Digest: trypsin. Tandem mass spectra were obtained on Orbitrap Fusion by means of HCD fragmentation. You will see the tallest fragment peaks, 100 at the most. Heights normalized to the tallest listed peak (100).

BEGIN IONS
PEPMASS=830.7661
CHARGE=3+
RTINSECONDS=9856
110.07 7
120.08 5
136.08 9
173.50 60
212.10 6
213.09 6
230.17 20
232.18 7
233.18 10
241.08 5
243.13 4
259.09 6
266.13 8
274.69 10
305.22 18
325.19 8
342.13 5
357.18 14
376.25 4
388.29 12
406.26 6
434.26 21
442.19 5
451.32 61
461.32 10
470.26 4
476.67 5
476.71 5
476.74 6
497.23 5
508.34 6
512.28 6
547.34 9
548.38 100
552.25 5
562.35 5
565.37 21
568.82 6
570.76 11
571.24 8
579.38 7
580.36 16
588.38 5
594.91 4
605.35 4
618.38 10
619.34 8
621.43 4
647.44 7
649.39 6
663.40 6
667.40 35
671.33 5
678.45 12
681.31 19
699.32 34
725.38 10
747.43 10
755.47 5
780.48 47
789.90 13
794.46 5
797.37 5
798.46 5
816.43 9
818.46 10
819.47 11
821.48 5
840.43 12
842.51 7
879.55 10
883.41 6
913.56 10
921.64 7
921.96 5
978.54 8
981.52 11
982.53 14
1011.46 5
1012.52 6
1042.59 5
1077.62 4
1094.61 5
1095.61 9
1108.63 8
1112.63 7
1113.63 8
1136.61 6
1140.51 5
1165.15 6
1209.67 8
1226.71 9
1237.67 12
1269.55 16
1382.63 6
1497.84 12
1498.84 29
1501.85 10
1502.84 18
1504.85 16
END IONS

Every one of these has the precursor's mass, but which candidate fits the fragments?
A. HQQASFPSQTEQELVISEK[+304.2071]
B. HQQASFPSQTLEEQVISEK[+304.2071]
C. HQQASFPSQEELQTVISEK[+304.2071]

C, peptide HQQASFPSQEELQTVISEK[+304.2071]. Per candidate, the matched b and y ions number 10 for A, 10 for B and 14 for C.

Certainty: 99%
Assignments: [(110.07, "imm(H)"), (120.08, "imm(F)"), (266.13, "b2"), (305.22, "tag ion"), (442.19, "internal PSQE"), (451.32, "y1"), (497.23, "b9-H2O++"), (552.25, "b5"), (562.35, "y2-H2O"), (570.76, "b10++"), (571.24, "internal PSQEE"), (580.36, "y2"), (649.39, "y3-H2O"), (667.40, "y3"), (671.33, "a6"), (681.31, "b6-H2O"), (699.32, "b6"), (780.48, "y4"), (797.37, "b14-H2O++"), (879.55, "y5"), (883.41, "b8"), (1011.46, "b9"), (1140.51, "b10"), (1269.55, "b11"), (1382.63, "b12")]